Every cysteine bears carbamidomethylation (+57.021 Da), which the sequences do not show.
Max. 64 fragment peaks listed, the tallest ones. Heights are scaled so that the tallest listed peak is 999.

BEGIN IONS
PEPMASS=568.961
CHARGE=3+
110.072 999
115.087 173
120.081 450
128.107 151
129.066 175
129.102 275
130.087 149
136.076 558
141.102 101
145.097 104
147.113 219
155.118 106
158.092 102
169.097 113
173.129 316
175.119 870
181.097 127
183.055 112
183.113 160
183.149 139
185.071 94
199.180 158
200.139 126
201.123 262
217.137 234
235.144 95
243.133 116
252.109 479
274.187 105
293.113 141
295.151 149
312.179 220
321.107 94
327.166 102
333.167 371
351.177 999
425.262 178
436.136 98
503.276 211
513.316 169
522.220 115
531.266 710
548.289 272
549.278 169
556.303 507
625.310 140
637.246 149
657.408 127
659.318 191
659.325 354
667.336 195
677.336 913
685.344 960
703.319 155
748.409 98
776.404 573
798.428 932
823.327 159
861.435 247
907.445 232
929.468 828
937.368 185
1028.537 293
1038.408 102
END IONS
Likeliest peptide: HNVPTQVMIEMLHR
ID confidence: very high, 99%
Also possible: nothing close
Calculated monoisotopic mass: 1703.8600 Da
Cleavages seen: 11 of 13
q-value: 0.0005
Order taken from the database: H1-N2, P4-T5
Explained peaks: y1 (175.119) | y2 (312.179) | y3 (425.262) | y4 (556.303) | y5 (685.344) | y6 (798.428) | y7 (929.468) | y8 (1028.537) | b2 (252.109) | b3 (351.177) | b5 (549.278) | b6 (677.336) | b7 (776.404) | b8 (907.445) | y1-17 (158.092) | y2-17 (295.151) | y5-18 (667.336) | b3-18 (333.167) | b5-18 (531.266) | b6-18 (659.325) | a7 (748.409) | int. IE (243.133) | int. PTQ (327.166) | imm H (110.072)

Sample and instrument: Species listed for the study: Spodoptera frugiperda and Trichoplusia ni. Experimental condition: strain: Sf21; material: cells; extract: tryptic peptides, high pH reversed-phase prefractionated; method: MaxQuant Andromeda peak list, HCD FTMS. Digested with trypsin. Note that fragments of known charge are reported as if singly charged.